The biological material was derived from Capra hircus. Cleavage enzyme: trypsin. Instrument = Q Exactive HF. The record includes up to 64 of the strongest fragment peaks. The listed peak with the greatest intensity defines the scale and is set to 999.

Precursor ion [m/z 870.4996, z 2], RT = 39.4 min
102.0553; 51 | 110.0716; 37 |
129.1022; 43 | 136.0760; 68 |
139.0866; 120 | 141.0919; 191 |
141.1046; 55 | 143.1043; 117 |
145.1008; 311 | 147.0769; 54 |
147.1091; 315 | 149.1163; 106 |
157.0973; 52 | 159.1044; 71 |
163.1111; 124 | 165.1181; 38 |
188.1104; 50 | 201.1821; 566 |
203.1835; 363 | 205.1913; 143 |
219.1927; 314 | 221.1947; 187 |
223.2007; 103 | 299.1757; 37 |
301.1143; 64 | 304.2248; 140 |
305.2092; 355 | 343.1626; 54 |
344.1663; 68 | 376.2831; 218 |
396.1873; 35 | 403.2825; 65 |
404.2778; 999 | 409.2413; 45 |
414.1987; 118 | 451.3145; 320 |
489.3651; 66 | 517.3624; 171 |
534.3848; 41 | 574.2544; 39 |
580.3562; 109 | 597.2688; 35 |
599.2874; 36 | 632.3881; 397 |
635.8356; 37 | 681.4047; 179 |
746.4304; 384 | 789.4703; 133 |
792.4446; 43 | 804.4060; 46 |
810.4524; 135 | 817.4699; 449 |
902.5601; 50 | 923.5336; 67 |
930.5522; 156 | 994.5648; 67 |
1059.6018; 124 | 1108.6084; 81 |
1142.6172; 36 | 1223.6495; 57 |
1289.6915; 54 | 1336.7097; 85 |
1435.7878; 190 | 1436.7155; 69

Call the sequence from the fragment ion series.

The precursor, m/z 870.4996 with charge state 2+, has neutral mass 1738.985 Da.

Reading from the C-terminal end, the y series starts at water plus a proton (19.018):
y1 451.3145: +432.2967 = K(+304.21)
y2 580.3562: +129.0417 = E
y3 681.4047: +101.0485 = T
y4 810.4524: +129.0477 = E
y5 923.5336: +113.0812 = L/I
y6 994.5648: +71.0312 = A
y7 1108.6084: +114.0436 = N
y8 1223.6495: +115.0411 = D
Taking the last y ion from MH+ leaves 516.34 = possibly L/I + V, after taking off the terminal +304.21 (order not shown)

b ions in order from the N-terminus, measured from a proton (1.007):
b1 404.2778: +403.2705 = V with the terminal +304.21
b2 517.3624: +113.0846 = L/I
b3 632.3881: +115.0257 = D
b4 746.4304: +114.0423 = N
b5 817.4699: +71.0395 = A
b6 930.5522: +113.0823 = L/I
b7 1059.6018: +129.0496 = E
b9 1289.6915: +230.0897 = possibly E + T, or M + V (order not shown)
Last b ion to whole peptide (MH+, less water): 432.29 = K(+304.21)

(itraq8)-VLDNAIETEK(itraq8) is the matched peptide, and its calculated mass is 1738.993 Da. The masses do not tell L from I, so that choice is not read from the ladders.

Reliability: 99%
Interpreted peaks: 451.3145 y1, 580.3562 y2, 681.4047 y3, 810.4524 y4, 923.5336 y5, 994.5648 y6, 1108.6084 y7, 1223.6495 y8, 1336.7097 y9, 404.2778 b1, 517.3624 b2, 632.3881 b3, 746.4304 b4, 817.4699 b5, 930.5522 b6, 1059.6018 b7, 1289.6915 b9, 792.4446 y4-18, 1142.6172 b8-18, 376.2831 a1, 489.3651 a2, 789.4703 a5, 902.5601 a6, 301.1143 internal DNA, 414.1987 internal LDNA, 102.0553 imm E, 305.2092 cleaved tag